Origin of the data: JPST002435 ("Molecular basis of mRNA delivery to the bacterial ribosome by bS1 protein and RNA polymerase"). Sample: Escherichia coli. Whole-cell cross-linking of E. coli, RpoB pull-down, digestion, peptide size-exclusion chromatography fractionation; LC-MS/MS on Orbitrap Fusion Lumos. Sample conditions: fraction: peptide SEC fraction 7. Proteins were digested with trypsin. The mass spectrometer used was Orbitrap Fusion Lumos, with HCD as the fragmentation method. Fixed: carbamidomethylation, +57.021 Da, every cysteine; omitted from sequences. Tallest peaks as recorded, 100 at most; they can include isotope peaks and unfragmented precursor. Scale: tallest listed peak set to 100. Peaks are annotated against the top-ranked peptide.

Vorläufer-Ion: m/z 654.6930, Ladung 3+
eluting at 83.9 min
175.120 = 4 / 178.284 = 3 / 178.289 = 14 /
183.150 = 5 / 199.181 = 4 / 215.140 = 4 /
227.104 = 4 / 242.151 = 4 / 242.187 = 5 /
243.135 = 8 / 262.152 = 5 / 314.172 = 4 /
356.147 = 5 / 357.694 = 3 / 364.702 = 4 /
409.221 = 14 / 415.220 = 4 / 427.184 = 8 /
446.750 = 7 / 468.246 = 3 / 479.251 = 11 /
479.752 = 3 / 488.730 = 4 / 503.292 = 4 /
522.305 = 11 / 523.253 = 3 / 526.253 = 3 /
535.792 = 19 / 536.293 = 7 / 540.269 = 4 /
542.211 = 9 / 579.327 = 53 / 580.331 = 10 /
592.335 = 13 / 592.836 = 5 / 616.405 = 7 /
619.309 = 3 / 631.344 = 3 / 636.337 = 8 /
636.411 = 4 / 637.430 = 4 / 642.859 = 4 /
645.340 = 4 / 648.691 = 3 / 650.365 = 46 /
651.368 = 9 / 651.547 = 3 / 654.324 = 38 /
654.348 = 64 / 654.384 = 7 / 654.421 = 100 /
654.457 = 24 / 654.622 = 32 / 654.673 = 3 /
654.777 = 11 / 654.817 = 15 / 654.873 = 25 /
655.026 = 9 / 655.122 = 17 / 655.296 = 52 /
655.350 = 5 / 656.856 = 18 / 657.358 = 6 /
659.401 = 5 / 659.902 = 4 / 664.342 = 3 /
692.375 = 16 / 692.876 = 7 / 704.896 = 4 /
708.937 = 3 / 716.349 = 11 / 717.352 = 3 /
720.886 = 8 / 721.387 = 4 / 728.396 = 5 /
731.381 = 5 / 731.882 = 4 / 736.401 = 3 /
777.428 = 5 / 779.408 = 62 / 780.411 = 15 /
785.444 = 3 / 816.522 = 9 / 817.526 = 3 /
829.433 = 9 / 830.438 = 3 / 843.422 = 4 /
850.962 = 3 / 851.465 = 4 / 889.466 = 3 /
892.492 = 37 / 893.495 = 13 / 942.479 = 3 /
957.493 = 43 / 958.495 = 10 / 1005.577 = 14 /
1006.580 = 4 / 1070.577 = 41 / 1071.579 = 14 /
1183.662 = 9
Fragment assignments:
175.120 → y1
262.152 → y2
409.221 → y3
522.305 → y4
579.327 → y5
650.365 → y6
779.408 → y7
892.492 → y8
446.750 → y8 2+
1005.577 → y9
503.292 → y9 2+
716.349 → b6
829.433 → b7
415.220 → b7 2+
957.493 → b8
479.251 → b8 2+
1070.577 → b9
535.792 → b9 2+
1183.662 → b10
592.335 → b10 2+
656.856 → b11 2+
692.375 → b12 2+
720.886 → b13 2+
777.428 → b14 2+
850.962 → b15 2+
851.465 → y15-NH3 2+
227.104 → b2-NH3
648.691 → p-H2O 3+
215.140 → internal-EL-CO
242.151 → internal-LQ
243.135 → internal-EL
314.172 → internal-LEA
479.752 → b8 2+ isotope
536.293 → b9 2+ isotope
580.331 → y5 isotope
592.836 → b10 2+ isotope
651.368 → y6 isotope
657.358 → b11 2+ isotope
692.876 → b12 2+ isotope
717.352 → b6 isotope
721.387 → b13 2+ isotope
780.411 → y7 isotope
830.438 → b7 isotope
893.495 → y8 isotope
958.495 → b8 isotope
1006.580 → y9 isotope
1071.579 → b9 isotope
Shortlist: {"KDLSE(me)ELQILEAGLFSR": "45%", "KDLSEE(me)LQILEAGLFSR": "45%", "something else": "10%"}
The peaks do not settle the modification site.
Source protein: DNA-directed RNA polymerase subunit beta (rpoB, P0A8V4)
Protein positions: 958-974
Protein's organism: Escherichia coli
Observed mass: 1961.057 Da